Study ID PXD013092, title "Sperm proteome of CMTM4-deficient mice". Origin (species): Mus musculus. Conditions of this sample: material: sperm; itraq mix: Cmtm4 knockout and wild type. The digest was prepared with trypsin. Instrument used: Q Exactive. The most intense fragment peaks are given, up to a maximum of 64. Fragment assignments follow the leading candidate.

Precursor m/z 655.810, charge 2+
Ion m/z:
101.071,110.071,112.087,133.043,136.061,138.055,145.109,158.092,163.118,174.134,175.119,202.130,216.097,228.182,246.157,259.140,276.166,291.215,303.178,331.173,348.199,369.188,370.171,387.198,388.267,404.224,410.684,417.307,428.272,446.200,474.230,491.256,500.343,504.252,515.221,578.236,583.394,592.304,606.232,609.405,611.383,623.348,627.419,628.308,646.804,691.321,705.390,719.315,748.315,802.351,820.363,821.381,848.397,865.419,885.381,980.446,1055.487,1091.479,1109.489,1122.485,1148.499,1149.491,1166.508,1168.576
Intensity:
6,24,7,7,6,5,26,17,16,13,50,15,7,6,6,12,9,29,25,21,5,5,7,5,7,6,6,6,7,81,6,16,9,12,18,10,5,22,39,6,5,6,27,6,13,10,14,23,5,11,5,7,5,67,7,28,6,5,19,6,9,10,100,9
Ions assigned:
y1 +R 175.12
y2 +T 276.17
y3 +Q 404.22
y4 +S 491.26
y5 +T 592.30
y6 +L 705.39
y7 +C[+57.0215] 865.42
y8 +D 980.45
y9 +E 1109.49
b1 +[+144.1021]-G 202.13
b2 +E 331.17
b3 +D 446.20
b4 +C[+57.0215] 606.23
b5 +L 719.32
b6 +T 820.36
y1-NH3 158.09
y2-NH3 259.14
y3-NH3 387.20
y4-NH3 474.23
y7-NH3 848.40
y9-H2O 1091.48
b6-H2O 802.35
a1 174.13
a2 303.18
a4 578.24
a5 691.32
parent-H2O++ 646.80
int SQ 216.10
Q immonium 101.07
R-NH3 immonium 112.09
C(cam) immonium 133.04
tag ion 145.11
Ranking:
  [+144.1021]-GEDC[+57.0215]LTSQTR (99%)
Calculated mass: 1309.6054 Da; Bonds covered: 9 of 9; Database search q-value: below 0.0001; Protein match: DnaJ homolog subfamily C member 10 (Dnajc10, Q9DC23); Residues: 267-276; Measured neutral mass: 1309.605 Da; Residues whose order the peaks leave open: none